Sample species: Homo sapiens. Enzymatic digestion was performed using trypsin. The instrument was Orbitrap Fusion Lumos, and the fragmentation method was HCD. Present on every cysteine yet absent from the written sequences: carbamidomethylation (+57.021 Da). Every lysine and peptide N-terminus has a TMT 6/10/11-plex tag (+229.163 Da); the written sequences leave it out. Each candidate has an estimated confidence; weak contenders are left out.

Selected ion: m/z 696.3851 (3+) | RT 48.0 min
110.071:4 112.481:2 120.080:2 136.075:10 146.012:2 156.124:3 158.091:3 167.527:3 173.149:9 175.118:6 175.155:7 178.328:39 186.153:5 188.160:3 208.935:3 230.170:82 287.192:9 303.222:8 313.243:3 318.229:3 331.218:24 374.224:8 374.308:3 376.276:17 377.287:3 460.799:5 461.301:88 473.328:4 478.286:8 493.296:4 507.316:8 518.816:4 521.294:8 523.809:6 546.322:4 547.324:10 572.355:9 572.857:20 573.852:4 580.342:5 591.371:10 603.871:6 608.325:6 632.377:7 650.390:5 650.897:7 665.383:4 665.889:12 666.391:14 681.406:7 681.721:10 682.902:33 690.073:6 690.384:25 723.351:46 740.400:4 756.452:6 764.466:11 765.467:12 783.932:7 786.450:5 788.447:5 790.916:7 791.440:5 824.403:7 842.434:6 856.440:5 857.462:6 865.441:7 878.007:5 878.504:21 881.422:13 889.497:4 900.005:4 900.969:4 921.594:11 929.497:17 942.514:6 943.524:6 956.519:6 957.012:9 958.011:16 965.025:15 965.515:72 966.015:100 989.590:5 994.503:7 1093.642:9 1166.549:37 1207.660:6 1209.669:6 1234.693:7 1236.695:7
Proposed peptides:
* GSFSDTGLGDGKMK	near certain
Chemical formula: C82[13C]12H154N19[15N]3O28S
Cleavages seen: 12 of 13
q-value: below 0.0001
Protein match: Thyroid hormone receptor-associated protein 3 (THRAP3, Q9Y2W1)
Position in protein: 376-389
Organism: Homo sapiens
Precursor neutral mass: 2086.133 Da
Residues whose order the peaks leave open: G11-K12
Annotation: [(376.28, "y1"), (507.32, "y2"), (921.59, "y4"), (461.30, "y4 2+"), (518.82, "y5 2+"), (1093.64, "y6"), (547.32, "y6 2+"), (603.87, "y7 2+"), (632.38, "y8 2+"), (682.90, "y9 2+"), (783.93, "y11 2+"), (857.46, "y12 2+"), (287.19, "b1"), (374.22, "b2"), (521.29, "b3"), (608.33, "b4"), (723.35, "b5"), (824.40, "b6"), (881.42, "b7"), (994.50, "b8"), (1166.55, "b10"), (790.92, "b12 2+"), (856.44, "b13 2+"), (493.30, "a3"), (690.38, "parent-H2O 3+"), (120.08, "immonium F"), (230.17, "cleaved tag")]